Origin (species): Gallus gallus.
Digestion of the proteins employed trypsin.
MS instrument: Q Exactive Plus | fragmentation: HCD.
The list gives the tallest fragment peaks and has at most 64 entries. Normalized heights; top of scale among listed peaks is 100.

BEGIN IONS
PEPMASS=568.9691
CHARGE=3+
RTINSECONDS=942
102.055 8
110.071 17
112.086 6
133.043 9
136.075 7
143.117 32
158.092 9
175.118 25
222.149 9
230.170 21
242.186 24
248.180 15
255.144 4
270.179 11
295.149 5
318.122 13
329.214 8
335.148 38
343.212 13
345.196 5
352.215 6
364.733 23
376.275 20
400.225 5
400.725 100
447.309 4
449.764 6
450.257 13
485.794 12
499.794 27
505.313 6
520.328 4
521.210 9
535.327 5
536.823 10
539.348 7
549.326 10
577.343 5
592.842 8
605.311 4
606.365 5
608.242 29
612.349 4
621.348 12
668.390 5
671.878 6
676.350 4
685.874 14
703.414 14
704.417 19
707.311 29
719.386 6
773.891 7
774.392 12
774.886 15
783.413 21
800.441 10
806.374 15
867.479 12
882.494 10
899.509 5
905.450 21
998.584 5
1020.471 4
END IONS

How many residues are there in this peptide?
It contains 13 residues.

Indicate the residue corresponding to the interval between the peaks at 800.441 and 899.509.
Observed difference: 99.068. Matching residue: valine (V). Residue mass: 99.068.

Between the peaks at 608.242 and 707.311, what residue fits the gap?
It works out to 99.069, which fits valine (V) (residue mass 99.068).

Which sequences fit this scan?
- [+229.1629]-GRIEDVVVSGEC[+57.0215]R - 0.99

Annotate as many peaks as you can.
{"102.06": "immonium E", "112.09": "immonium R-NH3", "133.04": "immonium C(cam)", "158.09": "y1-NH3+", "175.12": "y1+", "222.15": "b2++", "230.17": "cleaved tag", "270.18": "b3-NH3++", "318.12": "y2-NH3+", "335.15": "y2+", "343.21": "b4++", "400.73": "b5++", "450.26": "b6++", "499.79": "b7++", "521.21": "y4+", "539.35": "b3-NH3+", "549.33": "b8++", "592.84": "b9++", "608.24": "y5+", "612.35": "b10-H2O++", "621.35": "b10++", "668.39": "b4-NH3+", "685.87": "b11++", "707.31": "y6+", "783.41": "b5-NH3+", "800.44": "b5+", "806.37": "y7+", "899.51": "b6+", "905.45": "y8+", "998.58": "b7+", "1020.47": "y9+"}

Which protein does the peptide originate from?
Glucosamine 6-phosphate N-acetyltransferase (GNPNAT1, A0A8V0ZBU4), residues 140 to 152.